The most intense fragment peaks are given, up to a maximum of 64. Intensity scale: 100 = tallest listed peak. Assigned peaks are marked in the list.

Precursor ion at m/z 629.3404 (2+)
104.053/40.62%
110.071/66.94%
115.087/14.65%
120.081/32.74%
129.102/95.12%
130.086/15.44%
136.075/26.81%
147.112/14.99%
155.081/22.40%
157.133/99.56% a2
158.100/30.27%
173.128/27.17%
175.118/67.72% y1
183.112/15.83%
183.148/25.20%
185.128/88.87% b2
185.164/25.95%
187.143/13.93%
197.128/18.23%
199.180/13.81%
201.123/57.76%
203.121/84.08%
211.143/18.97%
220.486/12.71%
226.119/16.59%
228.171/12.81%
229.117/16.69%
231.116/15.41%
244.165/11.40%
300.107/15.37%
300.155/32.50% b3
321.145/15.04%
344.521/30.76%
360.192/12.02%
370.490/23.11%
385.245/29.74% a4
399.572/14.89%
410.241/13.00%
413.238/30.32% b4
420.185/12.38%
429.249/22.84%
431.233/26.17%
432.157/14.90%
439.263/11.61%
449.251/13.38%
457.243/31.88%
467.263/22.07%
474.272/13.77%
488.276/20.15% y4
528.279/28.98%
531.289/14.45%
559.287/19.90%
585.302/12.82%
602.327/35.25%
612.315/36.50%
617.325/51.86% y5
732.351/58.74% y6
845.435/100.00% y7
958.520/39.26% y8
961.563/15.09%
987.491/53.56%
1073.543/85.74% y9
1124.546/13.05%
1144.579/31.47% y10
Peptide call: LADLLDEALER
Estimated probability: 0.99
Modifications: none
Theoretical neutral mass: 1256.6612 Da
Mass error: +4.0 ppm
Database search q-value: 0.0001
Observed mass: 1256.666 Da
Order not shown by the fragments: A8-E10

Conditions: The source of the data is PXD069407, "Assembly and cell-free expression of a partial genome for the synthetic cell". The sample: material: cell-free expression reaction (PURE system); time: 16 h at 37 °C; extract: tryptic digest. The sample was digested using trypsin. Measured on Q Exactive.